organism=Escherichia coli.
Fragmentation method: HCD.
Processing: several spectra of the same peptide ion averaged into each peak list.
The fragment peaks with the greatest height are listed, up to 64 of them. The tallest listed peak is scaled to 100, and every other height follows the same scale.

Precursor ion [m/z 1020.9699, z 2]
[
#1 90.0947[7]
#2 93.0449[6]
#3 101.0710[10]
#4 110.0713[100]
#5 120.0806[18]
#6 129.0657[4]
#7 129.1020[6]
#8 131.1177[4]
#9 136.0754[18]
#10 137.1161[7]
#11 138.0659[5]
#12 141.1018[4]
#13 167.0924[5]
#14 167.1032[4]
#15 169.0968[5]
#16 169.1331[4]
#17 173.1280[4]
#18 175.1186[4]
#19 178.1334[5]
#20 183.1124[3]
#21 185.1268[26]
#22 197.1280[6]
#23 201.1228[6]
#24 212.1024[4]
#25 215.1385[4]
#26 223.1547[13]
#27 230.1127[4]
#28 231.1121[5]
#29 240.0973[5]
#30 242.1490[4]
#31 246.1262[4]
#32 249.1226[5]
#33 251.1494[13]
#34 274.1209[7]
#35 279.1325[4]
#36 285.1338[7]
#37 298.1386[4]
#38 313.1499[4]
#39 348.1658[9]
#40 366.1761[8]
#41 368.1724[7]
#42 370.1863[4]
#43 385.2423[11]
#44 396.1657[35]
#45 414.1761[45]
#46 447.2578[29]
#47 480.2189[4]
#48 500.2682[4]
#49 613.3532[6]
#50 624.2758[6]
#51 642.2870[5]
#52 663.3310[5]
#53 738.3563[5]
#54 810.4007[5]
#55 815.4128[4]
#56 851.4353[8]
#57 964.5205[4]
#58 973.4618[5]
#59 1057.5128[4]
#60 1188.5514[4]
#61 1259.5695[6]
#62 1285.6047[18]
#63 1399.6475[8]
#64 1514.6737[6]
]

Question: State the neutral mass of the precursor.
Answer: (m/z − 1.00728) × 2 = 2039.925 Da.

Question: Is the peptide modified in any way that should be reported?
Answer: Yes, modified as follows: a heavy SILAC label on R16.

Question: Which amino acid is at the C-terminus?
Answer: R, that is, arginine.

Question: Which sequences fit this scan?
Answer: {"EFHLDNPSQYFTDYVR[Label:13C(6)15N(4)]": "high"}

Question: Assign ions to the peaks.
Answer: 101.0710: imm Q | 110.0713: imm H | 120.0806: imm F | 136.0754: imm Y | 185.1268: y1 | 212.1024: NP internal | 223.1547: HL-CO internal | 249.1226: a2 | 251.1494: HL internal | 285.1338: FH internal | 313.1499: PSQ internal | 366.1761: HLD internal | 396.1657: b3-H2O | 414.1761: b3 | 447.2578: y3 | 480.2189: HLDN internal | 624.2758: b5-H2O | 642.2870: b5 | 663.3310: y5 | 810.4007: y6 | 973.4618: y7 | 1188.5514: y9 | 1285.6047: y10 | 1399.6475: y11 | 1514.6737: y12

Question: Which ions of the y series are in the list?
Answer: y1, y3, y5, y6, y7, y9, y10, y11 and y12.

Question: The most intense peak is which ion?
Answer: The ion imm H accounts for m/z 110.0713: the immonium ion of histidine.